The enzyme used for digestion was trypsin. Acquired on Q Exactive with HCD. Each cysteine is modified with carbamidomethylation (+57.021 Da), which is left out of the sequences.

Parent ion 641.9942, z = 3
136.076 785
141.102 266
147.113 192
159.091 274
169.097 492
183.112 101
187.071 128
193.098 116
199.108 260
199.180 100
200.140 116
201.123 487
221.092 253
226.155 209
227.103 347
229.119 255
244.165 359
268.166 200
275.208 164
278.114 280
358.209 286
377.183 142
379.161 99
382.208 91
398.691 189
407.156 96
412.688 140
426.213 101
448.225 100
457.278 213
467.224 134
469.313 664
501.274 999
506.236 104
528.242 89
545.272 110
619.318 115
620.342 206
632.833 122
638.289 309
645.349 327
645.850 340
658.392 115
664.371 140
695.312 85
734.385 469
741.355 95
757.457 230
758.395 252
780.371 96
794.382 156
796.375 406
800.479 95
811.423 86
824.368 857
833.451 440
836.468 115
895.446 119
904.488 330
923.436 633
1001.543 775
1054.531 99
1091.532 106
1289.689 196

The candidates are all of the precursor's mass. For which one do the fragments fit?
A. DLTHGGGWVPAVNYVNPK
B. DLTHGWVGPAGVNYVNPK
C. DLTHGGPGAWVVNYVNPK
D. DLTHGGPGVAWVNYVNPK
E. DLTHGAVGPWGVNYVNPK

Candidate A, DLTHGGGWVPAVNYVNPK. Matched b and y ions stand at 17 for A, 10 for B, 10 for C, 10 for D and 10 for E.

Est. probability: 0.99
Explained peaks: 136.076 is immonium Y, 141.102 is int PA-CO, 147.113 is y1, 159.091 is immonium W, 169.097 is int PA, 201.123 is a2, 226.155 is y2-H2O, 229.119 is b2, 244.165 is y2, 268.166 is int VPA, 358.209 is y3, 377.183 is int VNY, 382.208 is int PAVN, 412.688 is b8++, 457.278 is y4, 467.224 is b4, 501.274 is y9++, 506.236 is b5-H2O, 545.272 is int PAVNY, 620.342 is y5, 638.289 is b7, 734.385 is y6, 796.375 is a8, 824.368 is b8, 833.451 is y7, 895.446 is a9, 904.488 is y8, 923.436 is b9, 1001.543 is y9, 1091.532 is b11
Probable co-eluting peptide: YGGEPEPEVQWFLDKK (3+), giving 221.092 is b2, 275.208 is y2, 278.114 is b3, 407.156 is b4, 836.468 is y6, 1289.689 is y10